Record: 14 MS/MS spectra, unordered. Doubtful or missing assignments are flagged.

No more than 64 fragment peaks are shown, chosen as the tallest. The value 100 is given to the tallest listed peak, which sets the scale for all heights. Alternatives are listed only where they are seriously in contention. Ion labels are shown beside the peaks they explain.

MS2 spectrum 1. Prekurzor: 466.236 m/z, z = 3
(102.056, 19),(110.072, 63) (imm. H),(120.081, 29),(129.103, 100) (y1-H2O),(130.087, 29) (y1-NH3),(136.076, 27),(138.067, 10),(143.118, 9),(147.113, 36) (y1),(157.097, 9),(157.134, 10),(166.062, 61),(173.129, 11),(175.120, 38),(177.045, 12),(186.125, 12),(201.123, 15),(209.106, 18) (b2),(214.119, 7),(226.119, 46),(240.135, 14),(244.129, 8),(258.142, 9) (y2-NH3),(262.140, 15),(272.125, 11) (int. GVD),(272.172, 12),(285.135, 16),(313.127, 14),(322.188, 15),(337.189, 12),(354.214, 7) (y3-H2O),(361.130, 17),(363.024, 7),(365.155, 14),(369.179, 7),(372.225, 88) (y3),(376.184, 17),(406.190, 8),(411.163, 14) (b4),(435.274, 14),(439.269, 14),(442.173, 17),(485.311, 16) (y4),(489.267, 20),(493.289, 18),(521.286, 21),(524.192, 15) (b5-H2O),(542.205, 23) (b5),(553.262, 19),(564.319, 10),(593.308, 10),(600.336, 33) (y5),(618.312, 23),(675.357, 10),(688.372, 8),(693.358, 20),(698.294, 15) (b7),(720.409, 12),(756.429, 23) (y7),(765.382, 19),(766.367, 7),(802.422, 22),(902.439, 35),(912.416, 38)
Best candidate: AHS(fo)SMVGVDLPQK (about even, 40%) or AHSS(fo)MVGVDLPQK (less likely, 35%) or (fo)-AHSSMVGVDLPQK (less likely, 15%)
The fragments leave the site open.

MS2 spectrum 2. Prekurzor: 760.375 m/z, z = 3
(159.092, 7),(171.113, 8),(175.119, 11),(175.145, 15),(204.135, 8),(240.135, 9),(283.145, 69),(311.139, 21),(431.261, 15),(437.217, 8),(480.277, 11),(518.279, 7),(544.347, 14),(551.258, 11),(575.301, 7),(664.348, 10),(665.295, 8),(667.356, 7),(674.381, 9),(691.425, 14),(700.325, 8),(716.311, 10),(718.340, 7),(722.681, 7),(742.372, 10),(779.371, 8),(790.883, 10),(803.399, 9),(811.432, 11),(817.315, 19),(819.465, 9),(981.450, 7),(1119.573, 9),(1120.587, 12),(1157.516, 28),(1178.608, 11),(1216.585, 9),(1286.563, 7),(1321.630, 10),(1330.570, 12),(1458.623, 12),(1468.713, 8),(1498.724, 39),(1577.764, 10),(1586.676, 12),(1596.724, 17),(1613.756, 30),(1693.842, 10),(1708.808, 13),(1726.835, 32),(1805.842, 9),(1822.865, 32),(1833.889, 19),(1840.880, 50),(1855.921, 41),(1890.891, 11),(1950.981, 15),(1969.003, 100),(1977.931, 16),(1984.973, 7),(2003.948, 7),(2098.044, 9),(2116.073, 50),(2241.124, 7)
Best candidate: no confident match

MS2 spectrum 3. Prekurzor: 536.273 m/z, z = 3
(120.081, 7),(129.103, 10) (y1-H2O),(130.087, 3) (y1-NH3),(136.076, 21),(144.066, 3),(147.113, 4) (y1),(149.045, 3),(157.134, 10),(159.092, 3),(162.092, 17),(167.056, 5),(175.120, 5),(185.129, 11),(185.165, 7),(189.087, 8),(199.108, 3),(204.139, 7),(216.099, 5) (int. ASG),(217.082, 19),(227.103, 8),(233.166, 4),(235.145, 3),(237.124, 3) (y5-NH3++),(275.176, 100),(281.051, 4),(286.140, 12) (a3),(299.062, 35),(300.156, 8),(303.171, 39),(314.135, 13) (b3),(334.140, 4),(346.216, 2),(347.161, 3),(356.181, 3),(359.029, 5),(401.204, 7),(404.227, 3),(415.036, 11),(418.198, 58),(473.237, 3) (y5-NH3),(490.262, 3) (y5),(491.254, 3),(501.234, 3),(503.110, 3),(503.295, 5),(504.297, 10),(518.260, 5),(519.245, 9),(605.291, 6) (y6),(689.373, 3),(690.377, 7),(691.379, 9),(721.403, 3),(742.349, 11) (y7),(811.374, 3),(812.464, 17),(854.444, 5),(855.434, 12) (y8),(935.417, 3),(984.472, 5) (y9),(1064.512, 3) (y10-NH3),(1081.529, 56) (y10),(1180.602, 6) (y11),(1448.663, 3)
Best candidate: (fo)-GDIIVPELHDASGQK (more likely than not, 75%)

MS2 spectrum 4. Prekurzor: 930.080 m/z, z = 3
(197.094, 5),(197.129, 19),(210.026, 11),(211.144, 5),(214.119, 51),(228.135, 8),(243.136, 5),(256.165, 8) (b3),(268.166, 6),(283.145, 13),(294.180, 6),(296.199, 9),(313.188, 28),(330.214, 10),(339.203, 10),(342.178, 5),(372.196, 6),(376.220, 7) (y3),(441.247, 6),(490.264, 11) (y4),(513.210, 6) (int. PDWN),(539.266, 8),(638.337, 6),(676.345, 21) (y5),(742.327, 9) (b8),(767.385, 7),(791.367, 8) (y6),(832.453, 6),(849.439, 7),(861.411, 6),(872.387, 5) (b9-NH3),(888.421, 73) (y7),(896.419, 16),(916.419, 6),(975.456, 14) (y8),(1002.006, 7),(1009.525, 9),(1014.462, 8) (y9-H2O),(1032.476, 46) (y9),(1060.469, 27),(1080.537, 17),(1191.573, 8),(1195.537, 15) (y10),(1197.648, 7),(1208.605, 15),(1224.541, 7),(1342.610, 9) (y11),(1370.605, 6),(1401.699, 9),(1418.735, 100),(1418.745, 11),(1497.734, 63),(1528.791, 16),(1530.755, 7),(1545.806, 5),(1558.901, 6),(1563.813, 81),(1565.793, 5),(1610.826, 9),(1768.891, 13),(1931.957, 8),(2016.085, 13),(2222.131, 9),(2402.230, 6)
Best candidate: AALES(fo)GANFWNAGEFYGSPDWNTQK (less likely, 30%)

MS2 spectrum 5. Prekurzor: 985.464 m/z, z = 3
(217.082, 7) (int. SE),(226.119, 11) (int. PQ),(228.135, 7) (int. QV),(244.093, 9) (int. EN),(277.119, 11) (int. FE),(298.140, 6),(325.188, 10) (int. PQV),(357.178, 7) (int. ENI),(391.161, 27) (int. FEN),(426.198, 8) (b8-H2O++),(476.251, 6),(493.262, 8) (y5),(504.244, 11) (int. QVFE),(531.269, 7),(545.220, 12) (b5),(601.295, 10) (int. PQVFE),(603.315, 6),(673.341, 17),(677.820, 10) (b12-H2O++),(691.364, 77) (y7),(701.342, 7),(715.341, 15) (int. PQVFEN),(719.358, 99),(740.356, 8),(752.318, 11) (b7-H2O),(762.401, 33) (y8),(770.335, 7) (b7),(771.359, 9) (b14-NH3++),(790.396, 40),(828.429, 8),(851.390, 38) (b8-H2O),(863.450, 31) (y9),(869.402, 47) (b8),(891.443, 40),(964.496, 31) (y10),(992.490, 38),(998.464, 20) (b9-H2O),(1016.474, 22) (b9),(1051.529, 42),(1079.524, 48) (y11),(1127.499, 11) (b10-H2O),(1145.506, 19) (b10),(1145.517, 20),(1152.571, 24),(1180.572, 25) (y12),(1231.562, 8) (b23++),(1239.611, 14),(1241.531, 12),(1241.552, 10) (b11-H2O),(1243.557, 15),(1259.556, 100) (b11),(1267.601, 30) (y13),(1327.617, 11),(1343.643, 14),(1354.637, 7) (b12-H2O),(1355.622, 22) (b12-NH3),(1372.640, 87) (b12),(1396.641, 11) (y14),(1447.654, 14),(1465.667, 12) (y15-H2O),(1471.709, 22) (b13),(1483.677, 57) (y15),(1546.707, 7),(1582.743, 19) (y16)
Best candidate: EGDDKPQVFENIVSESTS(fo)TTAPTSSATK (less likely, 20%) or EGDDKPQVFENIVSESTSTTAPT(fo)SSATK (less likely, 20%) or EGDDKPQVFENIVSES(fo)TSTTAPTSSATK (less likely, 15%) or EGDDKPQVFENIVSEST(fo)STTAPTSSATK (less likely, 10%)
The fragments leave the site open.

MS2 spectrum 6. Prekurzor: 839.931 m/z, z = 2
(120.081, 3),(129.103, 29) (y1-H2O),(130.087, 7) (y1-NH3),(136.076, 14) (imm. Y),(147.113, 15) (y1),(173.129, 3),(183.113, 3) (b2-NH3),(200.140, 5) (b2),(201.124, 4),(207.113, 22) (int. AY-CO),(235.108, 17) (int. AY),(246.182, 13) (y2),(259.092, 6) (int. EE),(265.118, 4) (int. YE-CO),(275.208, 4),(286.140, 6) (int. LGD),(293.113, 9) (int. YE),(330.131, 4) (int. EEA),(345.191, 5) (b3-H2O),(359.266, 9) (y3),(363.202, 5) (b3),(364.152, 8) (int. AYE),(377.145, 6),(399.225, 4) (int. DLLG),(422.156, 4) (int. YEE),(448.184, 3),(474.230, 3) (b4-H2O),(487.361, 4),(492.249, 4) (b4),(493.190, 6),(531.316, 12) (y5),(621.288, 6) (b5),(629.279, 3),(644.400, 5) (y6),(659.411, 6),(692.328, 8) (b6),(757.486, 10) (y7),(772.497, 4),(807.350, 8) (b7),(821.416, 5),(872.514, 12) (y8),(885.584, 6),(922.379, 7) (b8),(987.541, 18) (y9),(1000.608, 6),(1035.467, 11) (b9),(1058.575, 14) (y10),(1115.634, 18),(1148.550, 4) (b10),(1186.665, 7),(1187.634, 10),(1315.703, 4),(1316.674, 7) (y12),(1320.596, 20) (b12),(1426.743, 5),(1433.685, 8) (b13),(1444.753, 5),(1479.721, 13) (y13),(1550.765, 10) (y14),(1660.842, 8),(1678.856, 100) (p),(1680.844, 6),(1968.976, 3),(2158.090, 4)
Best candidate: KAYEEAN(deam)DLLGDIVK (almost certain, 99%)

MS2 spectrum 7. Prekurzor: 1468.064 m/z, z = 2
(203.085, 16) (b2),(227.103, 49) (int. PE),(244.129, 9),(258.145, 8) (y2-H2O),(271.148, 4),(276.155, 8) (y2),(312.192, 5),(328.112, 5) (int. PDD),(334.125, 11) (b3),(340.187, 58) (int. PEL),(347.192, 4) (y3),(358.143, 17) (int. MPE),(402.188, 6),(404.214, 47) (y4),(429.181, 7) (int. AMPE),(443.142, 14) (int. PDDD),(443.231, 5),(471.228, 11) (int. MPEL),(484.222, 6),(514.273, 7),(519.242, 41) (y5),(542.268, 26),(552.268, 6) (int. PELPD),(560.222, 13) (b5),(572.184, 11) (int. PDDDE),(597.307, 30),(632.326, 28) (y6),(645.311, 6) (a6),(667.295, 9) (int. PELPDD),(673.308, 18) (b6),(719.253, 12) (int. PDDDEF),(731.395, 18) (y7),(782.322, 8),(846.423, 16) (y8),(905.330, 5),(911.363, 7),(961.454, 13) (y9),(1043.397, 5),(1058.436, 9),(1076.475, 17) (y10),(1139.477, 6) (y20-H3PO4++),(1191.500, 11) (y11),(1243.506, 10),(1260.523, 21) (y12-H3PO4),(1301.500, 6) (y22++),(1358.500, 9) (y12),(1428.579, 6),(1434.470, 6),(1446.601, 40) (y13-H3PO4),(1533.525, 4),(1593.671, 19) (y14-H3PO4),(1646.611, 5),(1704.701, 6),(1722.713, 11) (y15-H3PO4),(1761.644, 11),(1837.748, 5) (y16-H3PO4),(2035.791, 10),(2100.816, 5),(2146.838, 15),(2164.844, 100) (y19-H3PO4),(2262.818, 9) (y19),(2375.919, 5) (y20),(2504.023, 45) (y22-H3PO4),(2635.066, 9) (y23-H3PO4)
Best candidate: MAMPELPDDDEFWS(ph)DDDDVIDGAEK (almost certain, 99%)

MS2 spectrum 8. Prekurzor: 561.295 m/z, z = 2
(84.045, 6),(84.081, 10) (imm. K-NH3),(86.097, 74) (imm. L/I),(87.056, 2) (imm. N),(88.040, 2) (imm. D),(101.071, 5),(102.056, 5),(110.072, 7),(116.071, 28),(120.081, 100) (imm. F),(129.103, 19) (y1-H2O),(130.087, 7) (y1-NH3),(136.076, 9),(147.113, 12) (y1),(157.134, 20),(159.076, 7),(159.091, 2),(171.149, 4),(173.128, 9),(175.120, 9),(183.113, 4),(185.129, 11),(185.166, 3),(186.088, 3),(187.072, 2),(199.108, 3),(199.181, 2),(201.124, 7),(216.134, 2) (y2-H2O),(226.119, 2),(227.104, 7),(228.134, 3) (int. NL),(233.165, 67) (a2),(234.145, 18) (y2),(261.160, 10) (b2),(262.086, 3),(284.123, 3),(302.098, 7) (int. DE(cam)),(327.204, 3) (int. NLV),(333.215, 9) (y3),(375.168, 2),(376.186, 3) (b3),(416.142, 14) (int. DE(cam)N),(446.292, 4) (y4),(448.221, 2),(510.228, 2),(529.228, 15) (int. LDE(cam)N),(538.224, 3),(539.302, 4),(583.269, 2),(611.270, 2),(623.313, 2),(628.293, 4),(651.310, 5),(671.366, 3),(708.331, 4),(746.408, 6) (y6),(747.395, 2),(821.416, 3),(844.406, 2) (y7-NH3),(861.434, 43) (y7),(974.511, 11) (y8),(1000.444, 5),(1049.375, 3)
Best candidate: FLDE(cam)NLVSK (more likely than not, 70%)

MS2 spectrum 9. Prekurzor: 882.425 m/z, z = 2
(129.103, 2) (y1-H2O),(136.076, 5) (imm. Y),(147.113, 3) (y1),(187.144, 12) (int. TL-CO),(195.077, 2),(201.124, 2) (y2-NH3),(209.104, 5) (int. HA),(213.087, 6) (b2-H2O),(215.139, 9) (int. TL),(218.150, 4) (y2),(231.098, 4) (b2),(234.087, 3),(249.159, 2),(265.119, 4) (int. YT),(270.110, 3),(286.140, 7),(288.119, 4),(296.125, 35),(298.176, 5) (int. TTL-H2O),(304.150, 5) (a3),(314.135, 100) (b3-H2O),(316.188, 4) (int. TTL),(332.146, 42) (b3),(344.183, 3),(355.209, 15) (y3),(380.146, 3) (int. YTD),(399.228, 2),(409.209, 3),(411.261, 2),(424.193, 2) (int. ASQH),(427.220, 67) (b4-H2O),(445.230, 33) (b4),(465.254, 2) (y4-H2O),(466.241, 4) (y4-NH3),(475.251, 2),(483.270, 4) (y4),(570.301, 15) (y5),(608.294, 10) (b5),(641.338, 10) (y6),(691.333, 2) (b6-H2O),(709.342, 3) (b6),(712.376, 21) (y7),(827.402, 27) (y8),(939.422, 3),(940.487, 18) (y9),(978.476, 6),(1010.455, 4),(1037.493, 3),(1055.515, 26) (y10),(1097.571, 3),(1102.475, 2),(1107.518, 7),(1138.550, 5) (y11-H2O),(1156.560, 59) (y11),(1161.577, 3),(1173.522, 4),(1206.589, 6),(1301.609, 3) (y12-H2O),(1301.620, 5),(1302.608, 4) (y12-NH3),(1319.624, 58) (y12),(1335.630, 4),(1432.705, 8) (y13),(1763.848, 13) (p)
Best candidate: (fo)-TTTLYTDIDAASQHAK (highly likely, 85%)

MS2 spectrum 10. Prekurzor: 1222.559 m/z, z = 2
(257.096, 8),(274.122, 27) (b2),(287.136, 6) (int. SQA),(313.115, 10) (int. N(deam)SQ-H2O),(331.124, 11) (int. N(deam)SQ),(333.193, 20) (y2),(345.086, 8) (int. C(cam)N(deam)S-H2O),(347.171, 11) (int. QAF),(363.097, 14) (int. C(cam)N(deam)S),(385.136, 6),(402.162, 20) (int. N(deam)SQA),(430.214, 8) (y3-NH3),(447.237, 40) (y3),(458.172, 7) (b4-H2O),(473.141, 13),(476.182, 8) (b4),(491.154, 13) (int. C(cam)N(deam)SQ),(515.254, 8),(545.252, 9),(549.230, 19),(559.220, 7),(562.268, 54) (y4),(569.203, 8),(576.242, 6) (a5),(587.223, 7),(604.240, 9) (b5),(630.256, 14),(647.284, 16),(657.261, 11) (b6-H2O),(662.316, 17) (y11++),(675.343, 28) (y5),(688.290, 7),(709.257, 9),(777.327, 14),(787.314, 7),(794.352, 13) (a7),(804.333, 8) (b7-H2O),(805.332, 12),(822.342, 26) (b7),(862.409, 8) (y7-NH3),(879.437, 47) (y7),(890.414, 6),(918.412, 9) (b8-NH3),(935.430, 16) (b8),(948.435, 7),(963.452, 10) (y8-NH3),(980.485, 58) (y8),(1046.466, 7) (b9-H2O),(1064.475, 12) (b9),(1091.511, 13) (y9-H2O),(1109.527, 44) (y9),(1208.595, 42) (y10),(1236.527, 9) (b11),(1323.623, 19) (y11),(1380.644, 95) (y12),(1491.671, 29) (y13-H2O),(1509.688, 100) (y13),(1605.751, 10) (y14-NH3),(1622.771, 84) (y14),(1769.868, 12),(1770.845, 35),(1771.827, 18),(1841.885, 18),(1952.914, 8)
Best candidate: LC(cam)N(deam)SQAFIEGDVETGFIDNWK (highly likely, 95%)

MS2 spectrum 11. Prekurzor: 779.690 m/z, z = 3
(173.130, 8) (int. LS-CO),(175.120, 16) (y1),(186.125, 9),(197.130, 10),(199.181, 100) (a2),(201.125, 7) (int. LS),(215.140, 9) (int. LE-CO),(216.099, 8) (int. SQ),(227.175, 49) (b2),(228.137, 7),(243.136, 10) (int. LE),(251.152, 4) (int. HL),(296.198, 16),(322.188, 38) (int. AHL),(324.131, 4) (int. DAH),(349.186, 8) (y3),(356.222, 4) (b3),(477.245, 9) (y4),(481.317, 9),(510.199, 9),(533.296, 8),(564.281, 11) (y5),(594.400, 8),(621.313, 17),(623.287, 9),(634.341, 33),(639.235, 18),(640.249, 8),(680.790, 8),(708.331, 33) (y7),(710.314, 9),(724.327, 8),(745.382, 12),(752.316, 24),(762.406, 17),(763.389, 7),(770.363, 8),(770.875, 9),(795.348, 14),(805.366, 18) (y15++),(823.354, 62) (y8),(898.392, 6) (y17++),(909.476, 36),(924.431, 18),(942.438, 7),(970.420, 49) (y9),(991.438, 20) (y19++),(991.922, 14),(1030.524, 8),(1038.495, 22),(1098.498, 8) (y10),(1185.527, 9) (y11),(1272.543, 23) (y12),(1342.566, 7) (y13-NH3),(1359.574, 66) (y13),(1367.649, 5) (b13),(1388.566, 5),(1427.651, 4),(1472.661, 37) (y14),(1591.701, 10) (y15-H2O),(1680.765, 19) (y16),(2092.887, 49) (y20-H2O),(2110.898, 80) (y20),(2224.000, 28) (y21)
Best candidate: LLEGEDAHLSSSQFS(fo)SGSQSSR (highly likely, 90%)

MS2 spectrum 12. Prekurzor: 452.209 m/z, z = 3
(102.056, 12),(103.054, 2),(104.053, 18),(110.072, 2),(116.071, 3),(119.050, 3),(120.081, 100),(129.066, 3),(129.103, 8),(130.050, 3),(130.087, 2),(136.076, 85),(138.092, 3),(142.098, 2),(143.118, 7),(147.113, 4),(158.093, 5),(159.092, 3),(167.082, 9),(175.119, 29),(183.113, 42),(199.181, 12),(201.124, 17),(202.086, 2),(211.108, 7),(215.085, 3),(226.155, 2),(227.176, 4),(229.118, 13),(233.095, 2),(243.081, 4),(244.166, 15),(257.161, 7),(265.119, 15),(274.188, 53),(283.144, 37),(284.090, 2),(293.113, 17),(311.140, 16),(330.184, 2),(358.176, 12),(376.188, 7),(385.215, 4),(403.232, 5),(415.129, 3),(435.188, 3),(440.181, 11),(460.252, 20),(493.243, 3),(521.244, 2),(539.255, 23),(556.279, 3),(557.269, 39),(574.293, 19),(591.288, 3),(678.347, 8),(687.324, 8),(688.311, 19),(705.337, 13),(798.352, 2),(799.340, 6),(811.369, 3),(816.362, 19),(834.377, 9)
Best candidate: unknown

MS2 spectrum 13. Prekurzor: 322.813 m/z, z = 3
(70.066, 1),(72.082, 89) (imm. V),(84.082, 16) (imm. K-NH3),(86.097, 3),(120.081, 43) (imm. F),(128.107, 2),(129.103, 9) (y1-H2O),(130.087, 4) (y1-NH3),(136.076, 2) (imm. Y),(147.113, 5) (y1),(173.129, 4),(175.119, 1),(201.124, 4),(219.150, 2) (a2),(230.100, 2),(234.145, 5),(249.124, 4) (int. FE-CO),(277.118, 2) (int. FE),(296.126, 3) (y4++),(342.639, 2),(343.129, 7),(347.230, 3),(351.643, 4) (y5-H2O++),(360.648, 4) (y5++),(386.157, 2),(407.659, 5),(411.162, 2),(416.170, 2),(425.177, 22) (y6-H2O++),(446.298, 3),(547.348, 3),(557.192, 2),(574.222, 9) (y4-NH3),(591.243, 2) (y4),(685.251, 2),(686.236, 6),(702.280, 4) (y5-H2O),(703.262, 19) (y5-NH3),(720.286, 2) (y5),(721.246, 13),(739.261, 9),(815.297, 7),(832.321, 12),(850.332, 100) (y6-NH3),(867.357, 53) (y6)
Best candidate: VFEDYKK, carrying a calcium ion in place of two protons (+37.947 Da) at an undetermined site (highly likely, 90%)

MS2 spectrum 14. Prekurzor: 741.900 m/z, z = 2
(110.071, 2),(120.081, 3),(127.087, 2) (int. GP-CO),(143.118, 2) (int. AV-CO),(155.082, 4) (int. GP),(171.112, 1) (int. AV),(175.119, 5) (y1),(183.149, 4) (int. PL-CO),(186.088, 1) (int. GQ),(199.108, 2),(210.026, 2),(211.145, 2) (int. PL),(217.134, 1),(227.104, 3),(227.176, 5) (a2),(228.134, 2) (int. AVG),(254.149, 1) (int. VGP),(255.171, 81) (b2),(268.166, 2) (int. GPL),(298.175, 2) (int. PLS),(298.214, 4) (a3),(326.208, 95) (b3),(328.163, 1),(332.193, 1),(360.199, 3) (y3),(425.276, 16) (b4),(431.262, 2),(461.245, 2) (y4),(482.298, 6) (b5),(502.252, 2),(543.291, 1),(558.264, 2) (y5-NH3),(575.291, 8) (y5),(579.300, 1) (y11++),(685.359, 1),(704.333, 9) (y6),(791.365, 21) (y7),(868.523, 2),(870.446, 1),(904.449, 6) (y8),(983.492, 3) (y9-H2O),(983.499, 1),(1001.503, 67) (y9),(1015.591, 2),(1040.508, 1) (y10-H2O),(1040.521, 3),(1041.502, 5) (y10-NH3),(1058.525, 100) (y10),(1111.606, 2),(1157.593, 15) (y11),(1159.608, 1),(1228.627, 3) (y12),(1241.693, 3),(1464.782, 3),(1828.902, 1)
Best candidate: (fo)-LLAVGPLSENTGQR (highly likely, 85%)

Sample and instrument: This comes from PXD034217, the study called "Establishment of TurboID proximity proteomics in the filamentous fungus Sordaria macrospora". The sample under study is from Sordaria macrospora. The study establishes TurboID-based proximity labeling (BioID) in the filamentous fungus Sordaria macrospora, using the STRIPAK complex interactor SCI1 as bait. Four biological replicates of a deletion strain complemented with SCI1-TurboID and four of a control strain expressing free TurboID were biotin-boosted, and biotinylated proteins were affinity-enriched and quantified label-free. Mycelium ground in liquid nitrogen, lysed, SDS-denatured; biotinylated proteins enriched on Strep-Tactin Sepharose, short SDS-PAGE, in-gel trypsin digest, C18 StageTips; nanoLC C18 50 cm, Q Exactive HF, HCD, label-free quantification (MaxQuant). Digestion was done with trypsin. Acquisition was done on Q Exactive HF. Multiply charged fragments may be listed at their singly charged m/z, since the data were charge-deconvoluted.